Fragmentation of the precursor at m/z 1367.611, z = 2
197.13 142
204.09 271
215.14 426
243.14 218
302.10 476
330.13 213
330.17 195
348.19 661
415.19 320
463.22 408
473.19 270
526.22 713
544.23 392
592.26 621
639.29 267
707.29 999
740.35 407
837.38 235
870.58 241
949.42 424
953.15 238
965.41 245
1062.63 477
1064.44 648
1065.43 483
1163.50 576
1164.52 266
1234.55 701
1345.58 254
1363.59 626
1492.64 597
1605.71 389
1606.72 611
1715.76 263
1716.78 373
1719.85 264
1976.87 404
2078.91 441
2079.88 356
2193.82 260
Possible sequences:
  EIADDLTDQQLEEAVDEIDEDGSGK, probability 0.99
Molecular formula: C111H176N28O52
Share of listed intensity explained: 72%
Bonds covered: 14 of 24
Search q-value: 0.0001
Precursor neutral mass: 2733.207 Da
Order not fixed by the main ion series: E1-I2, A3-D5, L6-T7, D8-Q10, E17-I18, G22-K25
Peaks accounted for: y7 = 707.29 | b5-H2O = 526.22 | y12 = 1234.55 | y4 = 348.19 | y10 = 1064.44 | y13 = 1363.59 | y6 = 592.26 | y15 isotope = 1606.72 | y14 = 1492.64 | y11 = 1163.50 | int ADD = 302.10 | a2 = 215.14 | y9 = 949.42 | y5 = 463.22 | b7-H2O = 740.35 | y18 = 1976.87 | b5 = 544.23 | y15 = 1605.71 | int IADD = 415.19 | int DEID = 473.19 | y16-H2O = 1715.76 | y13-H2O = 1345.58 | b2 = 243.14 | int EEA = 330.13 | int DLT = 330.17

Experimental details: The enzyme used for digestion was trypsin. Peptides were fragmented with HCD.